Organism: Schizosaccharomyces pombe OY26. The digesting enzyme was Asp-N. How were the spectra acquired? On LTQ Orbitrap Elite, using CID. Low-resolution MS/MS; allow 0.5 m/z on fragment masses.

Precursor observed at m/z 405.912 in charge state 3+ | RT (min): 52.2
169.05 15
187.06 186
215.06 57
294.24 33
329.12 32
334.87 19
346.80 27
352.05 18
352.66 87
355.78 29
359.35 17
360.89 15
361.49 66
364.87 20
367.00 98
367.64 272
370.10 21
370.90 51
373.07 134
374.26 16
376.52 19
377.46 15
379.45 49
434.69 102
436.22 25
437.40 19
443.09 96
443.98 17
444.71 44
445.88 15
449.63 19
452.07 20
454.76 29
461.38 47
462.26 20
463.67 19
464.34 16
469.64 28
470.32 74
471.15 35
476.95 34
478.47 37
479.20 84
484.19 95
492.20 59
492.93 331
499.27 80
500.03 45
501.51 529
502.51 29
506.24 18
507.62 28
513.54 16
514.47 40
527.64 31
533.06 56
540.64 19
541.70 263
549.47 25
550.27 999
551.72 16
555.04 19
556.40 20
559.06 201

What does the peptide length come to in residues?
Its length is 10 residues.

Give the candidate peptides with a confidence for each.
DVLRKKFPNV [99%]

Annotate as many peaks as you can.
501.51  y8^2
484.19  b4
492.93  b8^2
550.27  b9^2
187.06  a2
367.00  y6^2 or b9^3

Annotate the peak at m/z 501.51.
That peak, m/z 501.51, is y8^2: the last 8 residues (LRKKFPNV), charge 2+.